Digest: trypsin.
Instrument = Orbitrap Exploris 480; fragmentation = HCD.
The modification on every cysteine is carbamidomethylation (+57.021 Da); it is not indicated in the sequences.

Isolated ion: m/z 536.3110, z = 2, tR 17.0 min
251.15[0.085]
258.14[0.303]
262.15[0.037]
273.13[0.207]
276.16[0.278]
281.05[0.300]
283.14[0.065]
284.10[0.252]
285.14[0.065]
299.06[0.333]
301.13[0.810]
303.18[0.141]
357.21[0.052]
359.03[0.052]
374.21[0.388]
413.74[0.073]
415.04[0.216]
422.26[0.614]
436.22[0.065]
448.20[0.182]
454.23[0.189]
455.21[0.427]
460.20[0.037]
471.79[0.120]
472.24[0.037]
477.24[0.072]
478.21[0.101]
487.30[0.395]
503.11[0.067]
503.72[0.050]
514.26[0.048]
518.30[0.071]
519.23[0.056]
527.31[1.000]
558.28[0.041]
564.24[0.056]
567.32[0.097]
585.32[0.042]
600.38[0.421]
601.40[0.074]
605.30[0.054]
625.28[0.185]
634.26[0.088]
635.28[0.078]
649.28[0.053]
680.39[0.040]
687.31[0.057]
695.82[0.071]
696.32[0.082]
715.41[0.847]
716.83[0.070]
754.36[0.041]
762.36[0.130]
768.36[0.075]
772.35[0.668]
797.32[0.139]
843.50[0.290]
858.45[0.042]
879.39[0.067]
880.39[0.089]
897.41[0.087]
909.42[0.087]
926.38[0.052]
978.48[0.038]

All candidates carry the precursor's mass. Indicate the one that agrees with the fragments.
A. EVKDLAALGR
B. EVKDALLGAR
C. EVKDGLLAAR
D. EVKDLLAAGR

D fits best. b and y ions matched: 9 for A, 9 for B, 8 for C and 11 for D.

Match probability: 99%
Fragment matches: 303.18 = y3 | 357.21 = b3 | 374.21 = y4 | 413.74 = y8-NH3++ | 422.26 = y8++ | 454.23 = b4-H2O | 455.21 = b4-NH3 | 471.79 = y9++ | 472.24 = b4 | 487.30 = y5 | 527.31 = p-H2O++ | 567.32 = b5-H2O | 585.32 = b5 | 600.38 = y6 | 680.39 = b6-H2O | 715.41 = y7 | 843.50 = y8
Probably mixed in: YHFFSDEK, charge 2, m/z 536.74; its peaks: 276.16 = y2 | 301.13 = b2 | 448.20 = b3 | 625.28 = y5 | 772.35 = y6 | 797.32 = b6